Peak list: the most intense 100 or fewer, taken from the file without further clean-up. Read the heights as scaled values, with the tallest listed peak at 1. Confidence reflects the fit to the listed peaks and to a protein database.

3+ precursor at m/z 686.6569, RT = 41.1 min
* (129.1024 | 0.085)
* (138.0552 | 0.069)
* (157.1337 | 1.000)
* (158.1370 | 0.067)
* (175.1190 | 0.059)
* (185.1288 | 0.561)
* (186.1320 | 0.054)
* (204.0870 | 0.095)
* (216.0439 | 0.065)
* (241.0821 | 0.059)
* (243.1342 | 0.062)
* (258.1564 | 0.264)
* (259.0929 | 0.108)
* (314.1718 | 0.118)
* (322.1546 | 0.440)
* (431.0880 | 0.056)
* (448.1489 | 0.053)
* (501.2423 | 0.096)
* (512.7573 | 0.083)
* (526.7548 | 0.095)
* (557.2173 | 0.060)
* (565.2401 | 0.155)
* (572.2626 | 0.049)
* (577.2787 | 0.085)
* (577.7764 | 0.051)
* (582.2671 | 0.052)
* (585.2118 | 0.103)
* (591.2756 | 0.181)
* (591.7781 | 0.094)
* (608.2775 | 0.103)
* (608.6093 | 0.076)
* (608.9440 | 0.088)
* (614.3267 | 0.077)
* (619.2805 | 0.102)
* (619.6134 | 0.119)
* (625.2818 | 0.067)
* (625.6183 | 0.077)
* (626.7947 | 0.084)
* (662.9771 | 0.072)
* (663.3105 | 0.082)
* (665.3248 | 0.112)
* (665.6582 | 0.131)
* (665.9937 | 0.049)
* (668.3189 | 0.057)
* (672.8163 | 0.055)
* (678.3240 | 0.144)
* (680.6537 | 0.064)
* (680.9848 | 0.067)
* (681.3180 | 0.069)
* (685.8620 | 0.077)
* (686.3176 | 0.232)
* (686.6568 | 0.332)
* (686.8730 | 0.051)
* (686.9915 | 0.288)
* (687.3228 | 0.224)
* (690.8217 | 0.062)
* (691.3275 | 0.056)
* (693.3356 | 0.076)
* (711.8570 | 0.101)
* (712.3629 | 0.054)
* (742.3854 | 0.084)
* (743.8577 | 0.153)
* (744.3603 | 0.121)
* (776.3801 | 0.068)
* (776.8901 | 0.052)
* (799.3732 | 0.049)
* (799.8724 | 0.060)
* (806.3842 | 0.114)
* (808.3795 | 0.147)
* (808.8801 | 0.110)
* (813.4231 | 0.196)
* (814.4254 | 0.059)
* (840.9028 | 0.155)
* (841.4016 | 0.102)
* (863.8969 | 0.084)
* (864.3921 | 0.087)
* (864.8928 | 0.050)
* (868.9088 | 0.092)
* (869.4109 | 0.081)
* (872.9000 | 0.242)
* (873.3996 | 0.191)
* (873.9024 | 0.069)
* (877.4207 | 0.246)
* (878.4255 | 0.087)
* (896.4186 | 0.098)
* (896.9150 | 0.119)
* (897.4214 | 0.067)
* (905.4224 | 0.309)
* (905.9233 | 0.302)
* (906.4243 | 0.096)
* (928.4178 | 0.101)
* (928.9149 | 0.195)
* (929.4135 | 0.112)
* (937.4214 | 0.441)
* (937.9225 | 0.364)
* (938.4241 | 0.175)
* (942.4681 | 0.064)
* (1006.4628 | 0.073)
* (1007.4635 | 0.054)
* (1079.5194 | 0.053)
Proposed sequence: ALEEETKNHEAQIQDM[Oxidation]R
Estimated confidence: very high, 99%
Calculated mass: 2056.9484 Da
Precursor error: +0.2 ppm
Matched intensity: 84%
Bond coverage: 13 of 16
Taxon: Homo sapiens
Observed mass: 2056.949 Da
Order not shown by the fragments: K7-H9, Q14-D15
Matched peaks: y1 = 175.1190, y2 = 322.1546, y4 = 565.2401, y5 = 678.3240, y6 = 806.3842, y7 = 877.4207, y8 = 1006.4628, y11(2+) = 693.3356, y12(2+) = 743.8577, y13(2+) = 808.3795, y14(2+) = 872.9000, y15(2+) = 937.4214, y15(3+) = 625.2818, y16(3+) = 662.9771, b2 = 185.1288, b3 = 314.1718, b5 = 572.2626, b9(2+) = 526.7548, b10(2+) = 591.2756, b11(2+) = 626.7947, b12(2+) = 690.8217, b15(2+) = 868.9088, y2-CH4SO = 258.1564, y4-CH4SO = 501.2423, y5-CH4SO = 614.3267, y6-CH4SO = 742.3854, y7-CH4SO = 813.4231, y8-CH4SO = 942.4681, y9-CH4SO = 1079.5194, y12-CH4SO(2+) = 711.8570, y13-CH4SO(2+) = 776.3801, y13-H2O(2+) = 799.3732, y13-NH3(2+) = 799.8724, y14-CH4SO(2+) = 840.9028, y14-H2O(2+) = 863.8969, y15-CH4SO(2+) = 905.4224, y15-H2O(2+) = 928.4178, y15-NH3(2+) = 928.9149, b10-H2O(2+) = 582.2671, a2 = 157.1337, precursor-CH4SO(3+) = 665.3248, precursor-H2O(3+) = 680.6537, precursor(3+) = 686.6568, int EE-H2O = 241.0821, int LE = 243.1342, int EE = 259.0929, a2+i = 158.1370, b2+i = 186.1320, b10(2+)+i = 591.7781, y15(3+)+i = 625.6183, y16(3+)+i = 663.3105, precursor-CH4SO(3+)+i = 665.6582, precursor-CH4SO(3+)+2i = 665.9937, precursor-H2O(3+)+i = 680.9848, precursor-H2O(3+)+2i = 681.3180, precursor(3+)+i = 686.9915, precursor(3+)+2i = 687.3228, b12(2+)+i = 691.3275, y12-CH4SO(2+)+i = 712.3629, y12(2+)+i = 744.3603, y13(2+)+i = 808.8801, y7-CH4SO+i = 814.4254, y14-CH4SO(2+)+i = 841.4016, y14-H2O(2+)+i = 864.3921, y14-H2O(2+)+2i = 864.8928, b15(2+)+i = 869.4109, y14(2+)+i = 873.3996, y14(2+)+2i = 873.9024, y7+i = 878.4255, y15-CH4SO(2+)+i = 905.9233, y15-CH4SO(2+)+2i = 906.4243, y15-NH3(2+)+i = 929.4135, y15(2+)+i = 937.9225, y15(2+)+2i = 938.4241, y8+i = 1007.4635

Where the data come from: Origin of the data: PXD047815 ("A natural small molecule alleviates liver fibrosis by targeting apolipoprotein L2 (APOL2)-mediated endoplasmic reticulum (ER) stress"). The sample comes from Homo sapiens. The sample: strain: LX-2; material: cell lysate; treatment: TGF-β1. Digestion was done with trypsin. The measurements used Q Exactive as the mass spectrometer and HCD for fragmentation.